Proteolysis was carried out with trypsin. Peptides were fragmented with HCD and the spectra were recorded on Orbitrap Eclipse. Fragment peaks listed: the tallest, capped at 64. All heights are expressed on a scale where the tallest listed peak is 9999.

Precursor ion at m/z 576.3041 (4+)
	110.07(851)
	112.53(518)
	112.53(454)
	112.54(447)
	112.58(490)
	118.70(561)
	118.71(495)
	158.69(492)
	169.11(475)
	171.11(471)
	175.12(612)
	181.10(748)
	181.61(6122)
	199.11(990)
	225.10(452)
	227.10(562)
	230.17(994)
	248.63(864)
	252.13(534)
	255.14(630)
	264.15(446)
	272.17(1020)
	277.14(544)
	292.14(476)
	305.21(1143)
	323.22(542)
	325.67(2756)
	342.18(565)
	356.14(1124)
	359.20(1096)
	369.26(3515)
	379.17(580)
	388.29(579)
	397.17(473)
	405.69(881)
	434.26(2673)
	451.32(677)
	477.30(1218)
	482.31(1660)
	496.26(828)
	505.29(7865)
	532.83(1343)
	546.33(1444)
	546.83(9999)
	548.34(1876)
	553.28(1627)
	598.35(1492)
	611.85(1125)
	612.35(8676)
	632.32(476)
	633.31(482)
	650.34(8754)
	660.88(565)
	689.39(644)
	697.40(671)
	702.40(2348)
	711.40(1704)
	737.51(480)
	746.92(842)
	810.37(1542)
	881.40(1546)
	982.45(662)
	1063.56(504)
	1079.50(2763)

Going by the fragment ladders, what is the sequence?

The neutral mass of the precursor (m/z 576.3041, 4+) is 2301.187 Da.

y ions read from the C-terminal end; the starting point is water plus a proton (19.018):
y1 175.12: +156.10 = R
y2 272.17: +97.05 = P
y3 359.20: +87.03 = S
y4 496.26: +137.06 = H
y5 553.28: +57.02 = G
y6 650.34: +97.06 = P
y7 810.37: +160.03 = C(+57.02)
y8 881.40: +71.03 = A
y9 982.45: +101.05 = T
y10 1079.50: +97.05 = P
End of the y ladder to MH+: 1222.69 = a gap (residues unknown)

Combined: [1222.69 Da]PTAC(+57.02)PGHSPR. These steps give only the mass of each gap.

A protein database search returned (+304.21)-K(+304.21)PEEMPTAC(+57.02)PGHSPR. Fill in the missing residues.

The gap of 1222.69 is (+304.21)-K(+304.21)PEEM, calculated 1222.688.
Calculated mass 2301.186 Da; observed 2301.187 Da.

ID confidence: almost certain
Fragment annotation:
- 175.12: y1
- 272.17: y2
- 359.20: y3
- 496.26: y4
- 248.63: y4^2
- 553.28: y5
- 277.14: y5^2
- 650.34: y6
- 325.67: y6^2
- 810.37: y7
- 405.69: y7^2
- 881.40: y8
- 982.45: y9
- 1079.50: y10
- 737.51: b1
- 369.26: b1^2
- 482.31: b3^2
- 546.83: b4^2
- 612.35: b5^2
- 660.88: b6^2
- 711.40: b7^2
- 746.92: b8^2
- 255.14: y2-NH3
- 342.18: y3-NH3
- 632.32: y6-H2O
- 633.31: y6-NH3
- 397.17: y7-NH3^2
- 702.40: b7-H2O^2
- 171.11: PT-CO internal
- 181.10: PT-H2O internal
- 199.11: PT internal
- 225.10: HS internal
- 227.10: PE internal
- 292.14: PGH internal
- 356.14: PEE internal
- 379.17: PGHS internal
- 110.07: imm H
- 305.21: intact tag